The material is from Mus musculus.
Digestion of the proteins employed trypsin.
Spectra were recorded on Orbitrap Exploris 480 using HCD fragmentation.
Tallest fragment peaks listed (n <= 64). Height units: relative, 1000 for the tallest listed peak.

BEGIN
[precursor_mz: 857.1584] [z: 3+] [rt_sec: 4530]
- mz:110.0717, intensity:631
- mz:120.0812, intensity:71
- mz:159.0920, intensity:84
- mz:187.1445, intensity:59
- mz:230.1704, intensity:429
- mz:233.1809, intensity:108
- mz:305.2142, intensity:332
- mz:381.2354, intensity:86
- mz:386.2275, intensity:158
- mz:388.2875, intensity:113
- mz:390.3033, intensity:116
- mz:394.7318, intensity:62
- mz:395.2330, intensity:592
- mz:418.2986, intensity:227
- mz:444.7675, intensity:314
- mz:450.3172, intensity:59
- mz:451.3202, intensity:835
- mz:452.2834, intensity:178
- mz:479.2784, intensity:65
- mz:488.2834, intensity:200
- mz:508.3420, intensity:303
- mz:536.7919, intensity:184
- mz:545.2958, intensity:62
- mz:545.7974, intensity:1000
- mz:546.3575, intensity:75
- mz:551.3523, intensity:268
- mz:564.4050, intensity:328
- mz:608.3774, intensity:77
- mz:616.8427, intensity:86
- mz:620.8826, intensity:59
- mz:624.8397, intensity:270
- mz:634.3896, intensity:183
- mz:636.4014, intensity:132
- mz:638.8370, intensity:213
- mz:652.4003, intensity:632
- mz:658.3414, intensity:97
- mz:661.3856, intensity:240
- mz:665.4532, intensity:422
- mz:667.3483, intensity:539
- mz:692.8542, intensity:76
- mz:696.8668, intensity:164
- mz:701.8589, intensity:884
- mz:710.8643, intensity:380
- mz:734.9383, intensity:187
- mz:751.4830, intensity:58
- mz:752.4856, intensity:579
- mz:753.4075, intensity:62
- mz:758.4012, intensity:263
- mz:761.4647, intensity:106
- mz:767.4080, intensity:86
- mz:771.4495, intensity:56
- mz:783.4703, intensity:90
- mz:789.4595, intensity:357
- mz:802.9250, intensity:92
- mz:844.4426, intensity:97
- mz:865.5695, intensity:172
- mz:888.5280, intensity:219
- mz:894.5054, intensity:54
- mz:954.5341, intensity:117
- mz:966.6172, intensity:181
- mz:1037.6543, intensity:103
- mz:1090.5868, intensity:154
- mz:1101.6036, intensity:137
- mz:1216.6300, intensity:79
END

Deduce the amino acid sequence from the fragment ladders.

The precursor m/z of 857.1584 at charge 3+ translates to a neutral mass of 2568.453 Da.

y-ion series, C-terminus onward, starting at 19.018 (water plus a proton):
y1 451.3202: +432.3024 = K(+304.21)
y2 508.3420: +57.0218 = G
y3 636.4014: +128.0594 = Q
y4 783.4703: +147.0689 = F
y6 954.5341: +171.0638 = a gap that fits G + N (order open)
y7 1101.6036: +147.0695 = F
y8 1216.6300: +115.0264 = D
What is left from the last y ion to MH+: 1352.83 = an unread stretch

b series, reading in from the N-terminus, initial value a proton (1.007):
b1 418.2986: +417.2913 = L/I with the terminal +304.21
b2 546.3575: +128.0589 = Q
b3 661.3856: +115.0281 = D

Across the two ladders, b 661.3856 to the complement of y 1216.6300: 692.45 = an unread stretch

These singly charged ions give only part of the sequence: [+304.2071]-LQD{692.45}DF{171.0638}FQGK[+304.2071]. L stands for leucine or isoleucine, which have the same mass.

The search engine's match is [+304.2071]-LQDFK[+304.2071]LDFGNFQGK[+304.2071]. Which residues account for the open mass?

FK[+304.2071]L accounts for the 692.45 gap (calc. 692.455).
GN accounts for the 171.0638 gap (calc. 171.064).
Total: 2568.452 Da calculated, 2568.453 Da from the precursor.

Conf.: very strong
Fragment ions:
451.32	y1 +K[+304.2071]
508.34	y2 +G
636.40	y3 +Q
783.47	y4 +F
954.53	y6 +GN
1101.60	y7 +F
1216.63	y8 +D
418.30	b1 +[+304.2071]-L
546.36	b2 +Q
661.39	b3 +D
620.88	b5++ +FK[+304.2071]
734.94	b7++ +LD
390.30	a1
120.08	Imm-F
305.21	intact tag